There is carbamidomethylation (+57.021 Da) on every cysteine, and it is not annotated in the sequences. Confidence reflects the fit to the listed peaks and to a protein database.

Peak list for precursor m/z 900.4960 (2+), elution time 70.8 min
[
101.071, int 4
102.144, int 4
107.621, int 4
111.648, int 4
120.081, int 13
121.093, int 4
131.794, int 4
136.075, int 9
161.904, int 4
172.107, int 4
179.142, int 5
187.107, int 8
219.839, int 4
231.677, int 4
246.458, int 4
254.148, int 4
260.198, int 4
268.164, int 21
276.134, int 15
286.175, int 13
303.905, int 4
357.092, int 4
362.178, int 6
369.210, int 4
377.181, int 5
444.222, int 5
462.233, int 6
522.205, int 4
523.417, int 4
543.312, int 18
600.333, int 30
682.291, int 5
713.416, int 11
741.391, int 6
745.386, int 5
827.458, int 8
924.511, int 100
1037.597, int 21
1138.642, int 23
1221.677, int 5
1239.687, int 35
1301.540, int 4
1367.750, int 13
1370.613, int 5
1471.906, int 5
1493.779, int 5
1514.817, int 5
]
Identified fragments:
y2: 260.20
y5: 543.31
y6: 600.33
y7: 713.42
y8: 827.46
y9: 924.51
y10: 1037.60
y11: 1138.64
y12: 1239.69
y13: 1367.75
y14: 1514.82
b2: 187.11
b3: 286.18
y12-H2O: 1221.68
b3-H2O: 268.16
b7-H2O: 745.39
FQ internal: 276.13
FQT internal: 377.18
SVFQ internal: 462.23
imm(Q): 101.07
imm(F): 120.08
Matches:
1) VSVFQTTLPNIGPGELK (0.99)
Mods: none
Formula: C82H134N20O25
Monoisotopic mass: 1798.9829 Da
Precursor mass error: -3.0 ppm
Intensity explained: 75%
Bonds covered: 12 of 16
Protein match: Protein transport protein Sec24A-like (LOC116307682, A0A6P8J2N8)
Residues: 772-788
Measured neutral mass: 1798.977 Da
Residues the ladder does not order: V1-S2, P13-E15, L16-K17

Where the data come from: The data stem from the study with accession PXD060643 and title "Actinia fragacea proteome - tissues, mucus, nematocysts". The sample was prepared from Actinia fragacea. Experimental condition: material: nematocysts; extract: SDT buffer protein extract, trypsin digest. Cleaved with trypsin. Spectra from Q Exactive HF.